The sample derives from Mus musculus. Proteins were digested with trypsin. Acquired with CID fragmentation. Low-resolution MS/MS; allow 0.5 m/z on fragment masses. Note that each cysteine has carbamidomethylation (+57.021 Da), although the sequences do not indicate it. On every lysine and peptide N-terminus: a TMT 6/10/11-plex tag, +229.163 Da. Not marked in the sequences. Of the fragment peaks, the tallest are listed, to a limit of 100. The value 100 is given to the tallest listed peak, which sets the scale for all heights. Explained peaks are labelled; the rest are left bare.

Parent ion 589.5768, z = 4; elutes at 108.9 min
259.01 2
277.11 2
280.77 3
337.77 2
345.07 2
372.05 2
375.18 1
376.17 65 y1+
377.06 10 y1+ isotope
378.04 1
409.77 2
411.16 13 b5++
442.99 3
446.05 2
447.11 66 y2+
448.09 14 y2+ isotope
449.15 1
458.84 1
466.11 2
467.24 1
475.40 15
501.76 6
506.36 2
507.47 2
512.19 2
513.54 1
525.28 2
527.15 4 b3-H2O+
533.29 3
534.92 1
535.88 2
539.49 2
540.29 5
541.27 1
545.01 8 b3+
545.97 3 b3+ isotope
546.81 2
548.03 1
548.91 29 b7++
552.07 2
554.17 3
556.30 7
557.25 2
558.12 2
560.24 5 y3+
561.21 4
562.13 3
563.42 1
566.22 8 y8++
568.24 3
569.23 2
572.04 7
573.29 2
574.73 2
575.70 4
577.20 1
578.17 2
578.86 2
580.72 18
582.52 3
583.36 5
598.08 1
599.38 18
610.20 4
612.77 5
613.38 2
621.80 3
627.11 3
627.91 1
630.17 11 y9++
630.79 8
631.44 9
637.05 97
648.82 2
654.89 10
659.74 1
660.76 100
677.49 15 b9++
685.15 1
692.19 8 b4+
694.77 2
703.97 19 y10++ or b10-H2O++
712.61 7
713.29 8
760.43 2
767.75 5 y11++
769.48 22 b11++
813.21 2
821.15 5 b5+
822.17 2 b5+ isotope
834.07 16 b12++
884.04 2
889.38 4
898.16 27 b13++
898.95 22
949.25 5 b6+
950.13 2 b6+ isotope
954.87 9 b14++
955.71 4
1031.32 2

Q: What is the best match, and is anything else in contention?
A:
1. TITFEQFQEALEELAK | very high, 99%

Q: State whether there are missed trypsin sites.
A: Zero.